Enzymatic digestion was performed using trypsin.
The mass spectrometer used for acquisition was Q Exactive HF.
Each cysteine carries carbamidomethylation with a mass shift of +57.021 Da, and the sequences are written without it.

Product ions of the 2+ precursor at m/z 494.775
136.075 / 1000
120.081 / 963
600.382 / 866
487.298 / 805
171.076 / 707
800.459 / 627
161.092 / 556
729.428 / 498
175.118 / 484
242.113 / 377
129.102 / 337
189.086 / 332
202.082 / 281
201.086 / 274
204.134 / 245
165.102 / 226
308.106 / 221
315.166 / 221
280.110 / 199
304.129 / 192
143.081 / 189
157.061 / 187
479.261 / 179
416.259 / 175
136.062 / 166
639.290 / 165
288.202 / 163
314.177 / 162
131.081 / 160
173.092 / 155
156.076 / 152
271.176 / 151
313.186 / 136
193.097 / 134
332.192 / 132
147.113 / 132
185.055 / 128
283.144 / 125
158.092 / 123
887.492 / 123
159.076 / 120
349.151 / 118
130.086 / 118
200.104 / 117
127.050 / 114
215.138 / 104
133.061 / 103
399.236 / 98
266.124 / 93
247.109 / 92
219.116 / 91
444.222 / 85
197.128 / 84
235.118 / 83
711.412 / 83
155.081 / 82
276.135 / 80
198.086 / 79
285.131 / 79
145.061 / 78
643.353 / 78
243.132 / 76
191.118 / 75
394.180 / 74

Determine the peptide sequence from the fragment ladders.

Neutral precursor mass: 987.535 Da, from m/z 494.775 at charge 2+.

y series, read from the C-terminus, beginning at water plus a proton (19.018):
y1 175.118: +156.100 = R
y2 288.202: +113.084 = L/I
y3 416.259: +128.057 = Q
y4 487.298: +71.039 = A
y5 600.382: +113.084 = L/I
y6 729.428: +129.046 = E
y7 800.459: +71.031 = A
y8 887.492: +87.033 = S
Whole peptide (MH+) minus the last y ion: 101.05 = T

Peptide matched to the spectrum: TSAELAQIR, computed mass 987.535 Da. These steps cannot tell L from I.

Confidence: 99%
Matched peaks: {"y5": 600.382, "y4": 487.298, "b2-H2O": 171.076, "y7": 800.459, "a2": 161.092, "y6": 729.428, "y1": 175.118, "b3-H2O": 242.113, "b2": 189.086, "int. AE": 201.086, "y3": 416.259, "y2": 288.202, "int. SA-CO": 131.081, "int. AE-CO": 173.092, "y2-NH3": 271.176, "int. LAQ": 313.186, "y1-NH3": 158.092, "y8": 887.492, "int. SA": 159.076, "int. AQ": 200.104, "int. EL-CO": 215.138, "y3-NH3": 399.236, "y6-H2O": 711.412, "int. EL": 243.132}